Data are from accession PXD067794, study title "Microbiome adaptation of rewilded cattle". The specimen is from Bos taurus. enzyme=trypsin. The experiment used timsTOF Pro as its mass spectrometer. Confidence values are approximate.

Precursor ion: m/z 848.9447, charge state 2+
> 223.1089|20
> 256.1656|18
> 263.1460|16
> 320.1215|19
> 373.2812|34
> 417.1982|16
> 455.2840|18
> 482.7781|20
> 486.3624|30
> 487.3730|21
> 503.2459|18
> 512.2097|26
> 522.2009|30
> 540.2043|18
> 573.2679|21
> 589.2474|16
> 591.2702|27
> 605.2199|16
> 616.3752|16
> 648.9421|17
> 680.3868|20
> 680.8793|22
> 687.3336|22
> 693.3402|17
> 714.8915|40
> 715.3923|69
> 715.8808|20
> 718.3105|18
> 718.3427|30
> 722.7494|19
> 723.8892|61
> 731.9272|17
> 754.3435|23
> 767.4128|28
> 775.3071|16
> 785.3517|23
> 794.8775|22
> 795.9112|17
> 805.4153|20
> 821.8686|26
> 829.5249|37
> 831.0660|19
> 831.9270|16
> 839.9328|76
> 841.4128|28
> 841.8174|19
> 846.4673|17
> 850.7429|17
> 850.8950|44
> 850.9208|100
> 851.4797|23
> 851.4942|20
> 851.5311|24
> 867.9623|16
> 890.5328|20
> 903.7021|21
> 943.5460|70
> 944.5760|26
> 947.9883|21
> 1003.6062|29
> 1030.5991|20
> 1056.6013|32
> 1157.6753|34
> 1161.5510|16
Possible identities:
1. YSSW[Oxidation]TLDNDILLIK: probable, 90%
Molecular formula: C78H121N17O25
Precursor mass error: +1.7 ppm
Intensity explained: 35%
Bonds covered: 7 of 13
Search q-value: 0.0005
Fragment annotation:
> 223.1089|20 = a2
> 256.1656|18 = none
> 263.1460|16 = none
> 320.1215|19 = b3-H2O
> 373.2812|34 = y3
> 417.1982|16 = none
> 455.2840|18 = int. DILL
> 482.7781|20 = none
> 486.3624|30 = y4
> 487.3730|21 = none
> 503.2459|18 = none
> 512.2097|26 = none
> 522.2009|30 = b4-H2O
> 540.2043|18 = b4
> 573.2679|21 = none
> 589.2474|16 = none
> 591.2702|27 = none
> 605.2199|16 = none
> 616.3752|16 = none
> 648.9421|17 = none
> 680.3868|20 = y11^2
> 680.8793|22 = none
> 687.3336|22 = none
> 693.3402|17 = none
> 714.8915|40 = y12-H2O^2
> 715.3923|69 = y12-NH3^2
> 715.8808|20 = none
> 718.3105|18 = none
> 718.3427|30 = none
> 722.7494|19 = none
> 723.8892|61 = y12^2
> 731.9272|17 = none
> 754.3435|23 = b6
> 767.4128|28 = y13^2
> 775.3071|16 = none
> 785.3517|23 = none
> 794.8775|22 = none
> 795.9112|17 = none
> 805.4153|20 = none
> 821.8686|26 = none
> 829.5249|37 = none
> 831.0660|19 = none
> 831.9270|16 = none
> 839.9328|76 = prec-H2O^2
> 841.4128|28 = none
> 841.8174|19 = none
> 846.4673|17 = none
> 850.7429|17 = none
> 850.8950|44 = none
> 850.9208|100 = none
> 851.4797|23 = none
> 851.4942|20 = none
> 851.5311|24 = none
> 867.9623|16 = none
> 890.5328|20 = none
> 903.7021|21 = none
> 943.5460|70 = y8
> 944.5760|26 = none
> 947.9883|21 = none
> 1003.6062|29 = none
> 1030.5991|20 = none
> 1056.6013|32 = none
> 1157.6753|34 = y10
> 1161.5510|16 = none